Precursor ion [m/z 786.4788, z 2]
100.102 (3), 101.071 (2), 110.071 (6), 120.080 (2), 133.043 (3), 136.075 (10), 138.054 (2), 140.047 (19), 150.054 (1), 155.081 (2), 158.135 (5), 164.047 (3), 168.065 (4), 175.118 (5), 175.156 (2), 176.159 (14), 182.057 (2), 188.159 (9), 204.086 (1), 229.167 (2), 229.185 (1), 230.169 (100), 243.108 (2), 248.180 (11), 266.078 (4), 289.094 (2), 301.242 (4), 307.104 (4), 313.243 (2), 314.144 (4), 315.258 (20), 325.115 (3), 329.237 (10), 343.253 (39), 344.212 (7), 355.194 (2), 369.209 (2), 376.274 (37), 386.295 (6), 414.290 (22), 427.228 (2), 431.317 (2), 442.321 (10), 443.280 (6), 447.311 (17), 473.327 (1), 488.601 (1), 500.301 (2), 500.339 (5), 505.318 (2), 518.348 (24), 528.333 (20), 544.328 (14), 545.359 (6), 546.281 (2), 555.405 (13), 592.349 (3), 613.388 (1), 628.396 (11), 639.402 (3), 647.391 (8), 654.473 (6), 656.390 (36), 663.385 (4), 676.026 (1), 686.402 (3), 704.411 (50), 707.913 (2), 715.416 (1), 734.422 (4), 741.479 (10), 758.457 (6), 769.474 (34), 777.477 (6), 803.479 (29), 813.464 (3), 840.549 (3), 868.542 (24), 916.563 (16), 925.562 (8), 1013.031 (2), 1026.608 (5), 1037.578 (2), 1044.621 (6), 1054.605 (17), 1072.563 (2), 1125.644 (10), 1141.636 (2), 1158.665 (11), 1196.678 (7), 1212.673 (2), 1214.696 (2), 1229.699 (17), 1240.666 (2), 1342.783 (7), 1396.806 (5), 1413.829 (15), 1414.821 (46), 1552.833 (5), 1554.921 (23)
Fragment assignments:
y1 +K(+229.16): 376.274
y2 +A: 447.311
y3 +A: 518.348
y4 +E: 647.391
y5 +G: 704.411
y6 +V: 803.479
y7 +L: 916.563
y8 +Q: 1044.621
y9 +N: 1158.665
y10 +A: 1229.699
b1 +(+229.16)-L: 343.253
b2 +A: 414.290
b3 +N: 528.333
b4 +Q: 656.390
b5 +L: 769.474
b6 +V: 868.542
b7 +G: 925.562
b8 +E: 1054.605
b9 +A: 1125.644
b10 +A: 1196.678
y5-18: 686.402
y8-18: 1026.608
y9-17: 1141.636
y10-17: 1212.673
b8-17: 1037.578
a1: 315.258
a2: 386.295
a3: 500.339
a4: 628.396
a5: 741.479
a6: 840.549
precursor-18(2+): 777.477
internal NQ: 243.108
internal ANQ: 314.144
internal ANQL: 427.228
Imm-Q: 101.071
whole tag: 230.169
Candidate: (+229.16)-LANQLVGEAAK(+229.16) [99%]
Calculated mass: 1570.9448 Da; Error: -1.1 ppm; Intensity explained: 64%; Measured neutral mass: 1570.943 Da; Stretches of unproven order: none

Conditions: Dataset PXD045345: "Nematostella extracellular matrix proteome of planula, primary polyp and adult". Sample: Nematostella vectensis. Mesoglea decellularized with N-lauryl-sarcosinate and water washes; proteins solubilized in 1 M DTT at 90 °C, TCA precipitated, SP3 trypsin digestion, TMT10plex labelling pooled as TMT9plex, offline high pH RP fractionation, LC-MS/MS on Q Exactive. Sample conditions: material: decellularized mesoglea (extracellular matrix). Proteins were proteolysed with trypsin. MS instrument: Q Exactive.